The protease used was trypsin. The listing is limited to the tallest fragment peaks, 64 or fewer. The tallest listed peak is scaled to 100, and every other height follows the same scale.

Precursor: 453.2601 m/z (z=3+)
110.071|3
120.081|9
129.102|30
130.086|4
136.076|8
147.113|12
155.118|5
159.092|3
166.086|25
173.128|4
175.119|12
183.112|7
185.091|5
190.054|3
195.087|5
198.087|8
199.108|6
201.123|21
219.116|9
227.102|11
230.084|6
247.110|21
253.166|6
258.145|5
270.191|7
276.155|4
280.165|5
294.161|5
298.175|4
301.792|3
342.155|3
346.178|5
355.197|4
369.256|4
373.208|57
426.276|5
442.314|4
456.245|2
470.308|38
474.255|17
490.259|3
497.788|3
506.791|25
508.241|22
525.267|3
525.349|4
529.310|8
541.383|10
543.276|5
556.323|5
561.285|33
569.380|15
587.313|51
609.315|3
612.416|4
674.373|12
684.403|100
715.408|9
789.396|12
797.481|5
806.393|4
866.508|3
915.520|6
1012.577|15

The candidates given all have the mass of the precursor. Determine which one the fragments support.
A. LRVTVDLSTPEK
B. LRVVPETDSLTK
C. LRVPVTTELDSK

(A)

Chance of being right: 0.99
What each peak is:
y1-H2O+: 129.102
y1-NH3+: 130.086
y1+: 147.113
internal-VT-CO: 173.128
internal-VT-H2O: 183.112
internal-TP: 199.108
internal-VT: 201.123
internal-PE: 227.102
b2-NH3+: 253.166
y2-H2O+: 258.145
b2+: 270.191
y2+: 276.155
y3-H2O+: 355.197
b3+: 369.256
y3+: 373.208
a4+: 442.314
y4-H2O+: 456.245
b4+: 470.308
y4+: 474.255
a5+: 541.383
y5-H2O+: 543.276
y5+: 561.285
b5+: 569.380
y6+: 674.373
b6+: 684.403
y7+: 789.396
b7+: 797.481
b8-H2O+: 866.508
Probably mixed in: VM(ox)VPSIKPTVDR, 3+, precursor 453.26. Ions: y1+ 175.119, b2+ 247.110, b3+ 346.178, y4+ 490.259, y5+ 587.313, y6+ 715.408, y8+ 915.520, y9+ 1012.577